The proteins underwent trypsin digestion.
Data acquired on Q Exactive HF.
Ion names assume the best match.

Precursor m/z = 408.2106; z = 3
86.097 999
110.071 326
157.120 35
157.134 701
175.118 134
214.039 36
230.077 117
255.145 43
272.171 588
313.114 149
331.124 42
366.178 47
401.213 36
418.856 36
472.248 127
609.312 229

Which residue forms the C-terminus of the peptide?
Arginine (R).

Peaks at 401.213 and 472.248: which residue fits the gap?
The distance between the peaks is 71.035, which fits the residue mass of alanine (A), 71.037.

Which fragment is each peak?
- 175.118: y1 +R
- 272.171: y2 +P
- 401.213: y3 +E
- 472.248: y4 +A
- 609.312: y5 +H
- 255.145: y2-NH3
- 157.134: a2
- 230.077: int DN
- 313.114: int DNT-H2O
- 331.124: int DNT
- 86.097: L/I immonium
- 110.071: H immonium

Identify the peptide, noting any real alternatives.
AIDNTVHAEPR [almost certain, 99%]